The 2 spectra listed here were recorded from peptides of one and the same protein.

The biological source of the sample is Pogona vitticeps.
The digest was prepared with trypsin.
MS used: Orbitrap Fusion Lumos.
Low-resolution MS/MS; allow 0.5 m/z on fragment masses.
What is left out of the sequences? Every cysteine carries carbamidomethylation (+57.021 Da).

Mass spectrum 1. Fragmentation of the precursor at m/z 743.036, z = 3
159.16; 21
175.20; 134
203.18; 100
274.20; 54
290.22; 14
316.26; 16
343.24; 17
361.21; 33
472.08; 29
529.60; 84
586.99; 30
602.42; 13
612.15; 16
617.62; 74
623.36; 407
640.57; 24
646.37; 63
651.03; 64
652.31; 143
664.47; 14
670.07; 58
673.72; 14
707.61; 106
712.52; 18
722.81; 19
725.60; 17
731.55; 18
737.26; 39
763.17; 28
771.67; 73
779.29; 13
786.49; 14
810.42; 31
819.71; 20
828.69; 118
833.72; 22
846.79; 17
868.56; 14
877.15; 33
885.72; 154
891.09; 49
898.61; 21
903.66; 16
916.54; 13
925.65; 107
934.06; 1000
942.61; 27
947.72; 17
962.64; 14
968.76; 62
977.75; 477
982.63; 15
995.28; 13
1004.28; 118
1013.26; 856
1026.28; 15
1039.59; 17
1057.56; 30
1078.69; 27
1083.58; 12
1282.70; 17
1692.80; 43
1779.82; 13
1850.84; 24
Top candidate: AMASPNNQLQDDRLAQALDR
Estimated confidence: 99%
Fragment matches:
175.20  y1
203.18  b2
274.20  b3
361.21  b4
529.60  y9++
586.99  y10++
623.36  y16+++
651.03  y11++
652.31  y17+++
707.61  y12++
737.26  prec-H2O+++
771.67  y13++
819.71  y14-H2O++
828.69  y14++
885.72  y15++
925.65  y8-NH3 or y16-NH3++
934.06  y16++
942.61  y8
968.76  y17-H2O++
977.75  y17++
1004.28  y18-H2O++
1013.26  y18++
1057.56  y9
1078.69  y19++

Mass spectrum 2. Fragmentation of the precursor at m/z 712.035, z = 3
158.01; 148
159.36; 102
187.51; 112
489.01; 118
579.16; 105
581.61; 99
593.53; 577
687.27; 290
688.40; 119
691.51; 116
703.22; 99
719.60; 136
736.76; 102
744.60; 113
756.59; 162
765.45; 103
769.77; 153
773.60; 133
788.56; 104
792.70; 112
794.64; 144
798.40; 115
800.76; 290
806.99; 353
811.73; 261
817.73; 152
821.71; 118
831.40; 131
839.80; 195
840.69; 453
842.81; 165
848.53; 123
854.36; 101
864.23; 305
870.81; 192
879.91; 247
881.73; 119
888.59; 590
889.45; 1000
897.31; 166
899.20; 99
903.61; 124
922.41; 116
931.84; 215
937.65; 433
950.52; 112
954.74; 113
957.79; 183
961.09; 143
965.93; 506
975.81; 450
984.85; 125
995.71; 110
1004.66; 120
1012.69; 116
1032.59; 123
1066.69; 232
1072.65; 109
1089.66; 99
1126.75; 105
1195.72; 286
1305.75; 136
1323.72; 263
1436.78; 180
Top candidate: ALSSPGGQLQEEHLAQALER
Estimated confidence: 99%
Fragment matches:
687.27  y6
688.40  y6 isotope
800.76  y7
811.73  y14++ or b9
888.59  y16++
937.65  y8
975.81  y18++
1066.69  y9
1195.72  y10
1323.72  y11
1436.78  y12

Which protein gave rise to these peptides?
ProSAAS (PCSK1N, A0A6J0VAV9).

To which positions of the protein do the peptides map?
ALSSPGGQLQEEHLAQALER (136-155), AMASPNNQLQDDRLAQALDR (156-175).

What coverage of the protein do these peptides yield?
Out of 363 residues, 40; that is 11%.